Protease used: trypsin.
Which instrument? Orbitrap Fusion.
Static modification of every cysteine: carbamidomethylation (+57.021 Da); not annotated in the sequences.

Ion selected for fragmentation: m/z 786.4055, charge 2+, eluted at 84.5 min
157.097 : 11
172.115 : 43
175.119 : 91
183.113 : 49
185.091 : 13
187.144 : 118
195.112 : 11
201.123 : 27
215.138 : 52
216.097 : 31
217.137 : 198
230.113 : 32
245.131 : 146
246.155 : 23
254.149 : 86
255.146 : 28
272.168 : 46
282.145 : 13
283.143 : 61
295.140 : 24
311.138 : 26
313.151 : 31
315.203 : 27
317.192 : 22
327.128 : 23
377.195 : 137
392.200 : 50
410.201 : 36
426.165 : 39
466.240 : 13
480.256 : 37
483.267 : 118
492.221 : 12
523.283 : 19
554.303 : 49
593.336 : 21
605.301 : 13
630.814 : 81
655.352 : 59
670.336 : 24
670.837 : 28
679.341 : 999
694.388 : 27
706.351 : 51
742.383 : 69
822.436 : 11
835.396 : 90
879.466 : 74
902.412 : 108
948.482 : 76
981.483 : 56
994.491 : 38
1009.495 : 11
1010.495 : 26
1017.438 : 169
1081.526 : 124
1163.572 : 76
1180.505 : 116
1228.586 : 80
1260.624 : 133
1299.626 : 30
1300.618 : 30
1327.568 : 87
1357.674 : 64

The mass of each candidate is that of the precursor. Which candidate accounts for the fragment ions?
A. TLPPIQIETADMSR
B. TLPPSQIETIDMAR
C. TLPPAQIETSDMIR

Result: B, TLPPSQIETIDMAR.

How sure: 0.99
Ion assignments:
m/z 157.097: internal-PS-CO
m/z 175.119: y1
m/z 185.091: internal-PS
m/z 187.144: a2
m/z 195.112: internal-PP
m/z 215.138: b2
m/z 216.097: internal-SQ
m/z 246.155: y2
m/z 282.145: internal-PPS
m/z 295.140: internal-PSQ-H2O
m/z 313.151: internal-PSQ
m/z 377.195: y3
m/z 410.201: internal-PPSQ
m/z 492.221: y4
m/z 523.283: internal-PPSQI
m/z 605.301: y5
m/z 630.814: y11²⁺
m/z 670.336: y12-H2O²⁺
m/z 670.837: y12-H2O²⁺ 13C
m/z 679.341: y12²⁺
m/z 706.351: y6
m/z 835.396: y7
m/z 948.482: y8
m/z 1163.572: y10
m/z 1260.624: y11
m/z 1357.674: y12